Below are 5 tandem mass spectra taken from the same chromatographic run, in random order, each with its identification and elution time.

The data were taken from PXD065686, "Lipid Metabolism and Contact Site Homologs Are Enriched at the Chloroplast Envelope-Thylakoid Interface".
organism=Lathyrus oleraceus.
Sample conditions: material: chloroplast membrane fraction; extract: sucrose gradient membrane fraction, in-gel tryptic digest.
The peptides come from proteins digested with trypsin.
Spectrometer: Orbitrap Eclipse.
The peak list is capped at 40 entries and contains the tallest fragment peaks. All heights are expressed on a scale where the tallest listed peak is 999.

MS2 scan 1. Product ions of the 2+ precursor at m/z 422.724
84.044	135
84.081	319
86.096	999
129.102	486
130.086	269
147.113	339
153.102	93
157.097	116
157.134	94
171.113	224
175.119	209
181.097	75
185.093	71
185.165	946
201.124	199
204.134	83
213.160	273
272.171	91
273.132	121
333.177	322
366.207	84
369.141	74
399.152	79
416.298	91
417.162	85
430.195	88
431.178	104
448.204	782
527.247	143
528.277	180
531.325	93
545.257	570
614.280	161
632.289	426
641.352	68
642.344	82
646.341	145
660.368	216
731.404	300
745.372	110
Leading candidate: VLSPN[+0.9840]GEK
Est. probability: 0.98
Fragment assignments: imm E-H2O at 84.044, imm K-NH3 at 84.081, imm L/I at 86.096, y1-H2O at 129.102, y1-NH3 at 130.086, y1 at 147.113, int. SP-CO at 157.097, int. SP at 185.093, a2 at 185.165, int. LS at 201.124, b2 at 213.160, y5^2+ at 273.132, y3 at 333.177, int. PN[+0.9840]GE at 399.152, y4-H2O at 430.195, y4-NH3 at 431.178, y4 at 448.204, y5-H2O at 527.247, y5 at 545.257, y6-H2O at 614.280, y6 at 632.289, y7 at 745.372
tR = 14.2 min

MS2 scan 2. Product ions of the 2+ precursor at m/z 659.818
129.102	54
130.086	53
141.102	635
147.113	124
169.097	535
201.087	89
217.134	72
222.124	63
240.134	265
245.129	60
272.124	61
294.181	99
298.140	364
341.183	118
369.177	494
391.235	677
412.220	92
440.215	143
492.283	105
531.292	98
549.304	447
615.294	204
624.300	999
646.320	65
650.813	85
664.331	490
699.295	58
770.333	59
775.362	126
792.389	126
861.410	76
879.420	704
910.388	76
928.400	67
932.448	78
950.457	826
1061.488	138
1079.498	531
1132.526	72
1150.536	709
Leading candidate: APAEASQN[+0.9840]GTPFK
Est. probability: 0.99
Fragment assignments: y1-H2O at 129.102, y1-NH3 at 130.086, a2 at 141.102, y1 at 147.113, b2 at 169.097, int. AE at 201.087, int. PF-CO at 217.134, b3-H2O at 222.124, b3 at 240.134, int. PF at 245.129, int. AEA at 272.124, y2 at 294.181, int. PAE at 298.140, a4 at 341.183, b4 at 369.177, y3 at 391.235, a5 at 412.220, b5 at 440.215, y4 at 492.283, y5-H2O at 531.292, y5 at 549.304, y12-H2O^2+ at 615.294, y12^2+ at 624.300, y6-H2O at 646.320, parent-H2O^2+ at 650.813, y6 at 664.331, b8 at 770.333, y7-NH3 at 775.362, y7 at 792.389, y8-H2O at 861.410, y8 at 879.420, b10-H2O at 910.388, b10 at 928.400, y9-H2O at 932.448, y9 at 950.457, y10-H2O at 1061.488, y10 at 1079.498, y11-H2O at 1132.526, y11 at 1150.536
tR = 27.6 min

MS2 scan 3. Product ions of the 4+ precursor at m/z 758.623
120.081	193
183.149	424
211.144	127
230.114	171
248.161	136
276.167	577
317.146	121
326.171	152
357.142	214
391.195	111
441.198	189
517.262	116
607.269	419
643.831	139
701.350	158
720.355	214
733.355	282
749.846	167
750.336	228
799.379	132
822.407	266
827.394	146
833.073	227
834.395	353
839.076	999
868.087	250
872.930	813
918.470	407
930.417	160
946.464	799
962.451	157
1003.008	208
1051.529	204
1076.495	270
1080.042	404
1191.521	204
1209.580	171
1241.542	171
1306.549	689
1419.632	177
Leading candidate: LSTQSPGSDGPLFTELDRPN[+0.9840]GKPC[+57.0215]VETK
Est. probability: 0.98
Fragment assignments: imm F at 120.081, int. PL-CO at 183.149, int. PL at 211.144, int. TQ at 230.114, y2 at 248.161, int. STQ at 317.146, int. PGSD at 357.142, b5 at 517.262, y11^2+ at 643.831, y12^2+ at 701.350, y6 at 733.355, y14^2+ at 822.407, y23^3+ at 839.076, y24^3+ at 868.087, y15^2+ at 872.930, y8 at 918.470, b10 at 930.417, y16^2+ at 946.464, b27^3+ at 962.451, y17^2+ at 1003.008, y18^2+ at 1051.529, y19^2+ at 1080.042, y22^2+ at 1209.580
tR = 67.8 min

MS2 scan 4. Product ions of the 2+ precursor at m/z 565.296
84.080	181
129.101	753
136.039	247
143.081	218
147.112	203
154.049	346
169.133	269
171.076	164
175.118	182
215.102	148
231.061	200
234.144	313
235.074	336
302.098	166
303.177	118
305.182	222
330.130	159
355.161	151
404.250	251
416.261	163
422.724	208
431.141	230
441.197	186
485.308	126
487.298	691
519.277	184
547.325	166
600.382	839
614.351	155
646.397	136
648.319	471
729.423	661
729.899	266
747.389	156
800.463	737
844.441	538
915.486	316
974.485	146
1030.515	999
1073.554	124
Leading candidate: VN[+0.9840]DAEIALQR
Est. probability: 0.99
Fragment assignments: y1 at 175.118, b2 at 215.102, int. N[+0.9840]D at 231.061, int. N[+0.9840]DA at 302.098, y2 at 303.177, b3 at 330.130, y3 at 416.261, int. N[+0.9840]DAE at 431.141, y4 at 487.298, y5 at 600.382, y6 at 729.423, y7 at 800.463, y8 at 915.486, y9 at 1030.515
tR = 41.9 min

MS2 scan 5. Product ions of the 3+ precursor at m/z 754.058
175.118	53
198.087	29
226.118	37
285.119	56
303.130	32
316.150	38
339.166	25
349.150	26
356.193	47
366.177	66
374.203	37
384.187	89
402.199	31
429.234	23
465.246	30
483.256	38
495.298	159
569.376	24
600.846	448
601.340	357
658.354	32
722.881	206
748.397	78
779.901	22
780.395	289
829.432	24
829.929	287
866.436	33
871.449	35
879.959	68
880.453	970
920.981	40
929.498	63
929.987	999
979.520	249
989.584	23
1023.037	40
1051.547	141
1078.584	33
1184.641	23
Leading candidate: GTGSVVTVDQDPN[+0.9840]TRYPVVVR
Est. probability: 0.95
Fragment assignments: y1 at 175.118, b3-H2O at 198.087, b4-H2O at 285.119, b4 at 303.130, int. TVD at 316.150, a5 at 374.203, b5-H2O at 384.187, b5 at 402.199, b6-H2O at 483.256, y8^2+ at 495.298, y5 at 569.376, y10^2+ at 601.340, y12^2+ at 722.881, y13^2+ at 780.395, y14^2+ at 829.929, y15-H2O^2+ at 871.449, y15^2+ at 880.453, y16-H2O^2+ at 920.981, y16^2+ at 929.987, y17^2+ at 979.520, y8 at 989.584, y18^2+ at 1023.037, y19^2+ at 1051.547, y10-NH3 at 1184.641
tR = 62.4 min